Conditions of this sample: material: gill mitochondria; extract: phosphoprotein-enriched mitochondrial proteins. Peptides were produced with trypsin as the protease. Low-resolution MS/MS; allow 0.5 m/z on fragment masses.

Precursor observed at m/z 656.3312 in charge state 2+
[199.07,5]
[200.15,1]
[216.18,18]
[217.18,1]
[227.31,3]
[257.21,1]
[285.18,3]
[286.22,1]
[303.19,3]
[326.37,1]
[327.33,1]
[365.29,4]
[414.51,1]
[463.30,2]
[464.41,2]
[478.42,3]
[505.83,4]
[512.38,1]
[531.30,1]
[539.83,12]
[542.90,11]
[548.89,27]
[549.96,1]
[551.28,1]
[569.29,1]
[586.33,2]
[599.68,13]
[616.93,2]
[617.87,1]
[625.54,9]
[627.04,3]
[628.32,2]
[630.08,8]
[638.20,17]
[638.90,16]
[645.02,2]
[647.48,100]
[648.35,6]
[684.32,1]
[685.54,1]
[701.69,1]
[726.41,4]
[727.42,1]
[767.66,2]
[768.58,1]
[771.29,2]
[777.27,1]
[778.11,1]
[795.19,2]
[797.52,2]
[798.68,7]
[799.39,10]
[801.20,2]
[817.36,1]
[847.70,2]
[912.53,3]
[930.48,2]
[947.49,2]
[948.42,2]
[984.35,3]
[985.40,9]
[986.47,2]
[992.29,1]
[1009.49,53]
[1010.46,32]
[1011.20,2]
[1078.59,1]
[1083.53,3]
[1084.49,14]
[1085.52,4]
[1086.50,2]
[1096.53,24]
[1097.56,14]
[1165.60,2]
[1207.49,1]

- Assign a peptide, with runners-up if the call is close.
  NTSPDATFIFAK
Confidence in the match: secure

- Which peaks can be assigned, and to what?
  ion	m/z
b2-NH3	199.07
b2	216.18
b3-H2O	285.18
b3	303.19
y3	365.29
y4	478.42
y10-H2O²⁺	539.83
y10²⁺	548.89
y11²⁺	599.68
y5	625.54
precursor-H2O²⁺	647.48
y6	726.41
y6 M+1	727.42
y8	912.53
y9	1009.49
y9 M+1	1010.46
y10	1096.53
y10 M+1	1097.56

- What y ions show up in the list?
  y3, y4, y5, y6, y8, y9, y10 and y11.

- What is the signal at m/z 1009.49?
  At m/z 1009.49 the ion is y9, which denotes the last 9 residues (PDATFIFAK), charge 1+.